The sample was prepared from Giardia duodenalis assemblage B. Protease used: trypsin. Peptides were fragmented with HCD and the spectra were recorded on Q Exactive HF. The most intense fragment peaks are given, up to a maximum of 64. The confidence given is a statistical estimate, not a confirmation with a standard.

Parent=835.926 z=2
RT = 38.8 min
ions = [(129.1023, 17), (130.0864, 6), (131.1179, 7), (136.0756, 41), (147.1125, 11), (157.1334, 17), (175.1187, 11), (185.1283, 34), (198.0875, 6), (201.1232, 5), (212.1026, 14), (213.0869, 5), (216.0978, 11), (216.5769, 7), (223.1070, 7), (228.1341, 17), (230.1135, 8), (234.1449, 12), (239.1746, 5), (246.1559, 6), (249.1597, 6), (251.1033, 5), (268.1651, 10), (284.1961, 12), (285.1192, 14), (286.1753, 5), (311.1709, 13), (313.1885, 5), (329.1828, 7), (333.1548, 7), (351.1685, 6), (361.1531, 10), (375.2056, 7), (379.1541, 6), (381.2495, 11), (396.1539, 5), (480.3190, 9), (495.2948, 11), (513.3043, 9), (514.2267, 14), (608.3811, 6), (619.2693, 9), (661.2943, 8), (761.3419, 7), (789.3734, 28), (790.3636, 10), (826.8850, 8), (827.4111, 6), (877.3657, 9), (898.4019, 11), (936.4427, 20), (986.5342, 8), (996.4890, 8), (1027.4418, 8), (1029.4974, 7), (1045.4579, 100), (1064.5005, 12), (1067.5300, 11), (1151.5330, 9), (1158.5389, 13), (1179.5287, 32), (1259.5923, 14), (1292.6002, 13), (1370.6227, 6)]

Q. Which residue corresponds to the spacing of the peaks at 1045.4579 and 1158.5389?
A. Taking the difference yields 113.0810, in agreement with leucine or isoleucine (L/I), residue mass 113.0841.

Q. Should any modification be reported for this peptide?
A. No modifications to list.

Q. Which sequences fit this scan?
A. ALVQTLPASEFTQHE
Match probability: 0.99
Alternatives: none

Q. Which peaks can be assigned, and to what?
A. 157.1334: a(2); 185.1283: b(2); 284.1961: b(3); 285.1192: y(2); 311.1709: internal-VQT-H2O; 329.1828: internal-VQT; 396.1539: y(3)-NH3; 495.2948: b(5)-H2O; 513.3043: b(5); 514.2267: y(4); 608.3811: b(6)-H2O; 661.2943: y(5); 827.4111: prec-NH3++; 877.3657: y(7); 1027.4418: y(9)-H2O; 1045.4579: y(9); 1158.5389: y(10); 1259.5923: y(11); 1370.6227: y(12)-NH3
Probably mixed in: GASYIDQFGIEDEAR (2+), giving 175.1187: y(1); 216.0978: b(3); 246.1559: y(2); 619.2693: y(5); 789.3734: y(7); 936.4427: y(8); 1064.5005: y(9); 1179.5287: y(10)